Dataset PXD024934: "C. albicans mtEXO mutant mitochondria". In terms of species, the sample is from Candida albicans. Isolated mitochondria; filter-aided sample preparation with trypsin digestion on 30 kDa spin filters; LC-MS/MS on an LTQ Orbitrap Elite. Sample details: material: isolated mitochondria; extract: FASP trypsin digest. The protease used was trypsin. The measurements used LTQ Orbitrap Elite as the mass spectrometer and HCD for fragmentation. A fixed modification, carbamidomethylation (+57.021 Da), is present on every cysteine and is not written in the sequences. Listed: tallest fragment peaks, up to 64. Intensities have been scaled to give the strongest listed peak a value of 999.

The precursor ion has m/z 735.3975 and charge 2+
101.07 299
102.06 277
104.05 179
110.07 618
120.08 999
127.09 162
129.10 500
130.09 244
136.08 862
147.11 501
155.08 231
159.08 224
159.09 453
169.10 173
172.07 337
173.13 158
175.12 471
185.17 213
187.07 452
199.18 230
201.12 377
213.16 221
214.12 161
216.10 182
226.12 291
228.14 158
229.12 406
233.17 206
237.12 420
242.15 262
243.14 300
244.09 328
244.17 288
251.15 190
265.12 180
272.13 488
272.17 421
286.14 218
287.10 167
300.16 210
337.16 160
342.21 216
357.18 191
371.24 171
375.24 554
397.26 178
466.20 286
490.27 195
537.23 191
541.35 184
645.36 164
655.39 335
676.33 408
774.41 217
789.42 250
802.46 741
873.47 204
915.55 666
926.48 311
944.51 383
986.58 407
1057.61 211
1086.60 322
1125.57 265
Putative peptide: EEGPAALFNGIVPR (confidence 99%)
Mods: none
Intensity explained: 27%
Taxon: Candida albicans
Precursor neutral mass: 1468.780 Da
What each peak is:
102.06,a1
120.08,immonium F
175.12,y1
226.12,int. GPA
272.17,y2
371.24,y3
466.20,b5-H2O
537.23,b6-H2O
541.35,y5
655.39,y6
802.46,y7
915.55,y8
986.58,y9